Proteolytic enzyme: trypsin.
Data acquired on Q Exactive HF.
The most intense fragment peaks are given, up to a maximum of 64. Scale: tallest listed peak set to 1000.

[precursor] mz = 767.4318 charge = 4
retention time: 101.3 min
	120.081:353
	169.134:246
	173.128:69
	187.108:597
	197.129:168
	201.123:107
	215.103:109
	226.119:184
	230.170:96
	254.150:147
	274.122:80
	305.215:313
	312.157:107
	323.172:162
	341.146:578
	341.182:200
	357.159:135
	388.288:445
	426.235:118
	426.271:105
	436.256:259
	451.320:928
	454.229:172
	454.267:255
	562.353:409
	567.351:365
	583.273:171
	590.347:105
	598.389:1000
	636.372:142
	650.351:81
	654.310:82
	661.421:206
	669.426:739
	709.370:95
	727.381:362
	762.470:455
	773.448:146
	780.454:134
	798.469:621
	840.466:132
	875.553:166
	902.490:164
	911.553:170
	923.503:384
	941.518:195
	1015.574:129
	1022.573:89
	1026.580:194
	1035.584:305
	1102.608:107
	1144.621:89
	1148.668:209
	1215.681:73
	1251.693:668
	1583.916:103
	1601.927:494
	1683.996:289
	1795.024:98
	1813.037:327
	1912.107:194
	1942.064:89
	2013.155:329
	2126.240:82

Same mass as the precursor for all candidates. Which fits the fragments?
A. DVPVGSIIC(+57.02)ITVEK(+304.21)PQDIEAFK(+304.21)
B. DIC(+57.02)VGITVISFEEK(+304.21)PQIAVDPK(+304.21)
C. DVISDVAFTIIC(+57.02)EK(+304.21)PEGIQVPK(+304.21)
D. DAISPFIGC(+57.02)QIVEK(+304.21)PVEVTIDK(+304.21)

Answer: A

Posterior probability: 99%
Fragment ions: y(2) at 598.389, y(1) at 451.320, y(3) at 669.426, y(8) at 1251.693, y(4) at 798.469, a(2) at 187.108, int. PQD at 341.146, int. TVEK(+304.21) at 762.470, int. EK(+304.21) at 562.353, int. PVGSII at 567.351, imm F at 120.081, y(12) at 2013.155, y(10) at 1813.037, tag ion at 305.215, y(9) at 1683.996, int. PVGSI at 454.267, int. VP-CO at 169.134, int. VEK(+304.21) at 661.421, int. PVGS at 341.182, y(11) at 1912.107, y(6) at 1026.580, int. PQ at 226.119, int. PQDI at 454.229, int. PQDIE at 583.273, y(5) at 911.553, int. VP at 197.129, int. PVG at 254.150, int. K(+304.21)PQD at 773.448, y(4)-H2O at 780.454, b(2) at 215.103, int. SI at 201.123, b(3) at 312.157, y(10)-H2O at 1795.024, int. PQDIEA at 654.310, y(13) at 2126.240, b(7)-H2O at 650.351, int. IC(+57.02) at 274.122, int. SI-CO at 173.128